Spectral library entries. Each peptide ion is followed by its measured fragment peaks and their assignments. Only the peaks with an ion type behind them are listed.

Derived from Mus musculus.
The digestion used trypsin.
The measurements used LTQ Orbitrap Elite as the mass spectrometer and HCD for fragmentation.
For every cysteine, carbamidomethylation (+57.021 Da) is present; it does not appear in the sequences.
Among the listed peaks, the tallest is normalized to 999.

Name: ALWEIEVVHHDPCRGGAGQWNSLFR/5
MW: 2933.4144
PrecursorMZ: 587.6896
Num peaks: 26
120.081 97 F immonium
157.133 505 a2
159.091 999 W immonium
175.119 115 y1
185.128 137 b2
305.160 56 y2-NH3
322.187 219 y2
342.202 29 internal IEV
371.206 37 b3
390.152 28 internal HHD
403.203 32 y6-NH3^2
435.271 141 y3
500.251 36 b4
522.303 375 y4
618.335 38 y5-H2O
619.320 100 y5-NH3
636.346 229 y5
665.644 35 y17^3
794.385 43 y14-H2O^2
794.876 89 y14-NH3^2
803.388 196 y14^2
812.398 56 y21^3
822.425 57 y6
929.430 51 y16^2
997.959 33 y17^2
1057.000 29 b19^2
How sure: very high